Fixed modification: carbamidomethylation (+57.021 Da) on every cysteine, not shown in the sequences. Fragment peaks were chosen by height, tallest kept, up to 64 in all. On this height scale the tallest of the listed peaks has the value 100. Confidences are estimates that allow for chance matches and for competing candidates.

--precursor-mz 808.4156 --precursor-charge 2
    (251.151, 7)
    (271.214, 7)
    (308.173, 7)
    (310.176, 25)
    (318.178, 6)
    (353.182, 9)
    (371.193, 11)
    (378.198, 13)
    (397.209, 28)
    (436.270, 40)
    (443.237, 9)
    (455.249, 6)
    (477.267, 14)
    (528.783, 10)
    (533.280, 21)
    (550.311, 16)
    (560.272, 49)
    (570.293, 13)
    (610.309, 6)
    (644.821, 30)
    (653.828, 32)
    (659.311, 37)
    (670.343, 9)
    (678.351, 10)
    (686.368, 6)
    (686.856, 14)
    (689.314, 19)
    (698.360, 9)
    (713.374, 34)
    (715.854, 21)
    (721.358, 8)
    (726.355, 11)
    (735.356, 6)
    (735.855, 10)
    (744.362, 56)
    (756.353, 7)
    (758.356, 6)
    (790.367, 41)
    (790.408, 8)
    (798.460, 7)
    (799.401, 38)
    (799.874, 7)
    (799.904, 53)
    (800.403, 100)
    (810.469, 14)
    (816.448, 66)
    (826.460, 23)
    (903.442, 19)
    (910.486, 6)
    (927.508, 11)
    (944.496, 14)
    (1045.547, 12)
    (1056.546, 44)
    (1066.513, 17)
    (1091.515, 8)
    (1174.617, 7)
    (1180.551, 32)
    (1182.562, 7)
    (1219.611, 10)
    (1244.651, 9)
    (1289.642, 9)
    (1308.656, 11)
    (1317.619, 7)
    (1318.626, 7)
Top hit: KGLHNYLTEYSYK (confidence 99%)
Molecular formula: C75H110N18O22 | Explained intensity: 74% | Cleavages seen: 12 of 12 | Neutral mass: 1614.817 Da
Fragment matches:
* 310.176 = y2+
* 397.209 = y3+
* 560.272 = y4+
* 689.314 = y5+
* 790.367 = y6+
* 903.442 = y7+
* 1066.513 = y8+
* 1180.551 = y9+
* 1317.619 = y10+
* 659.311 = y10++
* 715.854 = y11++
* 744.362 = y12++
* 436.270 = b4+
* 550.311 = b5+
* 713.374 = b6+
* 826.460 = b7+
* 927.508 = b8+
* 1056.546 = b9+
* 528.783 = b9++
* 1219.611 = b10+
* 610.309 = b10++
* 653.828 = b11++
* 735.356 = b12++
* 735.855 = y12-NH3++
* 533.280 = b5-NH3+
* 910.486 = b8-NH3+
* 455.249 = b8-H2O++
* 644.821 = b11-H2O++
* 726.355 = b12-H2O++
* 271.214 = a3+
* 798.460 = a7+
* 799.401 = prec-H2O++
* 799.904 = prec-NH3++
* 251.151 = int. LH
* 308.173 = int. GLH
* 800.403 = prec-NH3++ 13C
* 1318.626 = y10+ 13C

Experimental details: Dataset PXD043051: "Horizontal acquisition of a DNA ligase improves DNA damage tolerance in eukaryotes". The origin of the sample is Adineta vaga. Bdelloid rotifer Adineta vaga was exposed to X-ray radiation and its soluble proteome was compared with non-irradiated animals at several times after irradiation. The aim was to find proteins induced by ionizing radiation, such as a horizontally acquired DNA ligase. Sample details: material: whole animal soluble protein extract. The protein sample was treated with trypsin for digestion. Measured on timsTOF Pro.